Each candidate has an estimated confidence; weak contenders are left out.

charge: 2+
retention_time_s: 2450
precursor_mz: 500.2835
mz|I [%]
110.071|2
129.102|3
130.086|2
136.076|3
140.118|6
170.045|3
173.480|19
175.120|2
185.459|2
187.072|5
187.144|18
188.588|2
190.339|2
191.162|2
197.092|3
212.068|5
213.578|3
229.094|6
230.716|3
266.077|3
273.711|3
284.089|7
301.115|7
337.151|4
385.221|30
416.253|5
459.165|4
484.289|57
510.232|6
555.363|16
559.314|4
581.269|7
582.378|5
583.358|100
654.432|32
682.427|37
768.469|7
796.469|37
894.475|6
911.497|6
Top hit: RIDVVVNNA 99%
PTMs: none; Chemical formula: C42H74N14O14; Calculated monoisotopic mass: 998.5509 Da; Error: +1.6 ppm; Protein: Peroxisomal multifunctional enzyme type 2 (HSD17B4, P51659); Position in protein: 92-100; Organism: Homo sapiens; Precursor neutral mass: 998.552 Da; Residues whose order the peaks leave open: R1-D3, N8-A9
Annotated peaks:
187.072 y2-NH3
229.094 int. NN
301.115 y3-NH3
385.221 b3
484.289 b4
555.363 a5
583.358 b5
654.432 a6
682.427 b6
796.469 b7

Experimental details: Species sampled: Homo sapiens. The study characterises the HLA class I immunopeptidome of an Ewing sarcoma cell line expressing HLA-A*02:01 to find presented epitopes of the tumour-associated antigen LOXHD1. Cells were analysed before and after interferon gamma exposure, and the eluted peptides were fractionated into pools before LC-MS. Sample conditions: run type: fraction series; strain: SK-N-MC expressing HLA-A*02:01; material: cells; health: Ewing sarcoma; treatment: untreated; extract: HLA class I peptides (bb7.2 immunoprecipitation); fraction: 3. The samples were not digested with a protease. What were the spectra measured on? Orbitrap Fusion.